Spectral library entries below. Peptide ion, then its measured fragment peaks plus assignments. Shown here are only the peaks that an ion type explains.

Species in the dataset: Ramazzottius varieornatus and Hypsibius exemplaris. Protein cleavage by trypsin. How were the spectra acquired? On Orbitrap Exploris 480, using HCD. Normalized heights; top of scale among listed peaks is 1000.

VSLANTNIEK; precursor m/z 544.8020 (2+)
129.10: 34 "y1-H2O" / 130.09: 45 "y1-NH3" / 147.11: 89 "y1" / 157.13: 114 "int. LA-CO" / 159.11: 383 "a2" / 169.10: 44 "b2-H2O" / 173.13: 247 "int. SL-CO" / 185.13: 87 "int. LA" / 187.11: 357 "b2" / 201.12: 140 "int. SL"
216.10: 72 "int. NT" / 258.15: 59 "y2-H2O" / 272.16: 38 "int. SLA" / 276.16: 98 "y2" / 282.18: 234 "b3-H2O" / 300.19: 52 "b3" / 389.24: 51 "y3" / 401.18: 42 "int. ANTN" / 443.23: 54 "int. NTNI" / 451.75: 41 "y8²⁺"
503.28: 85 "y4" / 604.33: 160 "y5" / 700.36: 31 "b7" / 701.35: 69 "y6-NH3" / 718.37: 502 "y6" / 771.40: 37 "y7-H2O" / 772.39: 85 "y7-NH3" / 789.41: 1000 "y7" / 902.50: 529 "y8" / 971.52: 84 "y9-H2O"
972.51: 52 "y9-NH3" / 989.53: 675 "y9"
Certainty: 99%

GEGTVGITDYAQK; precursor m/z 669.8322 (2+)
147.11: 84 "y1" / 159.08: 219 "a2" / 187.07: 141 "b2" / 244.09: 147 "b3" / 258.15: 88 "y2-NH3" / 327.13: 149 "b4-H2O" / 346.21: 69 "y3" / 426.20: 124 "b5-H2O" / 509.27: 135 "y4" / 624.30: 112 "y5"
725.35: 297 "y6" / 838.42: 96 "y7" / 895.46: 1000 "y8" / 994.53: 309 "y9"
Certainty: 99%

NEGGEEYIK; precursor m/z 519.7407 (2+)
129.10: 106 "y1-H2O" / 130.09: 217 "y1-NH3" / 147.11: 500 "y1" / 216.10: 747 "a2" / 226.08: 339 "b2-H2O" / 244.09: 426 "b2" / 260.20: 143 "y2" / 373.14: 125 "int. EGGE" / 423.26: 256 "y3" / 552.30: 316 "y4"
738.37: 215 "y6" / 795.39: 1000 "y7" / 924.43: 181 "y8"
Certainty: 99%

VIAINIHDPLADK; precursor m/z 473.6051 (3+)
147.11: 180 "y1" / 157.13: 351 "int. IA-CO" / 185.13: 218 "int. IA" / 185.16: 1000 "a2" / 213.16: 239 "b2" / 262.14: 240 "y2" / 299.17: 235 "int. AIN" / 333.18: 142 "y3" / 398.21: 116 "y7²⁺" / 511.77: 178 "y9²⁺"
543.31: 546 "y5" / 603.83: 296 "y11²⁺" / 658.34: 192 "y6" / 795.40: 382 "y7" / 908.49: 160 "y8"
Certainty: 99%

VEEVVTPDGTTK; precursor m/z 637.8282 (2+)
199.14: 46 "int. VV" / 201.12: 908 "a2" / 229.12: 1000 "b2" / 231.10: 36 "int. EE-CO" / 241.08: 31 "int. EE-H2O" / 248.16: 43 "y2" / 259.09: 159 "int. EE" / 328.19: 35 "int. EVV" / 330.17: 43 "a3" / 340.15: 80 "b3-H2O"
358.16: 760 "b3" / 371.15: 49 "int. TPDG" / 388.22: 35 "y4-H2O" / 406.23: 217 "y4" / 429.24: 117 "a4" / 439.22: 29 "b4-H2O" / 457.23: 207 "b4" / 472.20: 32 "int. PDGTT" / 521.26: 52 "y5" / 600.30: 83 "y6-H2O"
618.31: 927 "y6" / 701.34: 78 "y7-H2O" / 719.36: 786 "y7" / 800.41: 78 "y8-H2O" / 818.42: 833 "y8" / 917.49: 337 "y9" / 1028.53: 106 "y10-H2O" / 1046.54: 488 "y10"
Certainty: 99%